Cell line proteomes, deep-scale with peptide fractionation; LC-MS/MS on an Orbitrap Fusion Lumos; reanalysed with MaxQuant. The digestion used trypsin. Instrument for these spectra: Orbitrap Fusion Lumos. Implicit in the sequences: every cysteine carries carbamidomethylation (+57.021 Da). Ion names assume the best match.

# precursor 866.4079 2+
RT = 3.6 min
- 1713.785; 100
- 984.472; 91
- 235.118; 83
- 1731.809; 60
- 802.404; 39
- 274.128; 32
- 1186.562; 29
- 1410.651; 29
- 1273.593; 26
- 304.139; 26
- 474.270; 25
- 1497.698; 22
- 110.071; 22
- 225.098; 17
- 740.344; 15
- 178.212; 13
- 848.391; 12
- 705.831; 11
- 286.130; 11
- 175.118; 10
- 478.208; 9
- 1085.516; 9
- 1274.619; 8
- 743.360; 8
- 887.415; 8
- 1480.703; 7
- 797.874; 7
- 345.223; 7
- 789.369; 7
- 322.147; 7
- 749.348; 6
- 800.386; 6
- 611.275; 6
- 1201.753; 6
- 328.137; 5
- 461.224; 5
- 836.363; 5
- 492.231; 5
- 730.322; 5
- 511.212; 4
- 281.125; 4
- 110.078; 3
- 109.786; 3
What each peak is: 175.118 = y1 +R; 345.223 = y3 +VA; 474.270 = y4 +E; 743.360 = y7 +PGD; 800.386 = y8 +G; 887.415 = y9 +S; 984.472 = y10 +P; 1085.516 = y11 +T; 1186.562 = y12 +T; 1273.593 = y13 +S; 1410.651 = y14 +H; 705.831 = y14 2+; 1497.698 = y15 +S; 749.348 = y15 2+; 797.874 = y16 2+ +P; 235.118 = b2 +HP; 322.147 = b3 +S; 740.344 = y15-H2O 2+; 789.369 = y16-NH3 2+; 304.139 = b3-H2O; 730.322 = b7-H2O; 225.098 = internal-SH; 511.212 = internal-PSGPGD; 611.275 = internal-PSHSTT; 110.071 = imm H
Top hit: HPSHSTTPSGPGDEVAR
ID confidence: secure
Runners-up: nothing close
PTMs: none | Monoisotopic mass: 1730.7972 Da | Backbone bonds with an ion: 13 of 16 | Measured neutral mass: 1730.801 Da